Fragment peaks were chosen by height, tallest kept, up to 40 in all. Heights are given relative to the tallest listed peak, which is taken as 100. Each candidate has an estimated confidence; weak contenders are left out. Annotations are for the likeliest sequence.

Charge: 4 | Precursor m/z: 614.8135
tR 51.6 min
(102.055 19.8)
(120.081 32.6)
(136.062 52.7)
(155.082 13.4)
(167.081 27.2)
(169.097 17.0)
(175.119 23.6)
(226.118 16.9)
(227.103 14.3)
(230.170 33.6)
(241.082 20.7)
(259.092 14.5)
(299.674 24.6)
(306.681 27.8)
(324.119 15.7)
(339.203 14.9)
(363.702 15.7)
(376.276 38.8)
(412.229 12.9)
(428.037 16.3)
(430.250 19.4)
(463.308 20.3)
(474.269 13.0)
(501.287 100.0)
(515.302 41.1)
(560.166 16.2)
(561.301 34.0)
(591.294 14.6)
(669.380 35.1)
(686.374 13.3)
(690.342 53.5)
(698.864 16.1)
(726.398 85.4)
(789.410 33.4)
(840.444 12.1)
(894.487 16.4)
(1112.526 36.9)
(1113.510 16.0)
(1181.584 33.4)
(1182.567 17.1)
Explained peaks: immonium E = 102.055 | internal GP = 155.082 | internal AP = 169.097 | y1+ = 175.119 | internal PAG = 226.118 | internal PE = 227.103 | intact tag = 230.170 | internal GPAL = 339.203 | b2+ = 430.250 | y4+ = 474.269 | b3+ = 501.287 | y5+ = 561.301 | y11-H3PO4++ = 591.294 | b5+ = 669.380 | y6+ = 690.342 | b6+ = 726.398 | y7+ = 789.410 | b8+ = 894.487 | y11-H3PO4+ = 1181.584
Possible peptides:
  (+229.16)-AEAPAGPALGLPS(+79.97)PEVESGLER, almost certain
Mods: a TMT 6/10/11-plex tag on the N-terminus and phosphorylation on S13
Precursor error: +2.0 ppm
Backbone bonds with an ion: 10 of 21
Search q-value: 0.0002
Protein match: Nuclear cap-binding protein subunit 3 (Ncbp3, Q8BZR9)
Measured neutral mass: 2455.225 Da
Order not shown by the fragments: A1-E2, P4-A5, P7-A8, L9-E15, G19-E21

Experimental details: Sample organism: Mus musculus. Conditions of this sample: material: liver; extract: phosphopeptides (IMAC enrichment). Cleaved with trypsin. The fragmentation method was HCD, and the measurements were made on Q Exactive Plus.